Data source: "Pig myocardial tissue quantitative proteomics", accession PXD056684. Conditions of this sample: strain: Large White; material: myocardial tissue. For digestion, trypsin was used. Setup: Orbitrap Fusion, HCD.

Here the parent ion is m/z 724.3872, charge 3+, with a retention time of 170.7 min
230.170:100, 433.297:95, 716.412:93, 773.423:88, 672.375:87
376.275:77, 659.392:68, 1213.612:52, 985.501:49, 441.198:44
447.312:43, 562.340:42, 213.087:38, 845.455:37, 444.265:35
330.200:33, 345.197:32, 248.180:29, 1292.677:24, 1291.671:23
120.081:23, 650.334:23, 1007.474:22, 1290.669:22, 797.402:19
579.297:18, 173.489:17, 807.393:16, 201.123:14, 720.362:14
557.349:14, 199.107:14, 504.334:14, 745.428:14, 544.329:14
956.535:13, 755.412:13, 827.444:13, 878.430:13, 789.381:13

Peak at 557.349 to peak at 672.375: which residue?
They sit 115.026 apart, and that matches aspartate (D) (residue mass 115.027).

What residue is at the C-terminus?
K (lysine).

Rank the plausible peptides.
[TMT6plex]-VDIDTPDLDIEGPEGK[TMT6plex]
P(correct): 0.99

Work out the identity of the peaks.
199.11,internal TP
213.09,internal PD
230.17,whole tag
330.20,y4^2
376.28,y1
433.30,y2
441.20,internal PDLD
444.27,b2
544.33,y3-H2O
557.35,b3
562.34,y3
659.39,y4
672.38,b4
716.41,y5
745.43,a5
755.41,b5-H2O
773.42,b5
827.44,y6-H2O
845.46,y6
985.50,b7
1213.61,b9

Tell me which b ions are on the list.
b2, b3, b4, b5, b7 and b9.

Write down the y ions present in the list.
y1, y2, y3, y4, y5 and y6.

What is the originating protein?
AHNAK nucleoprotein (AHNAK, A0ABB5UP96), residues 2131 to 2146 (other genes whose proteins hold it: 16).

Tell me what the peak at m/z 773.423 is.
The peak at m/z 773.423 is the ion b5, which here means the first 5 residues (VDIDT), charge 1+.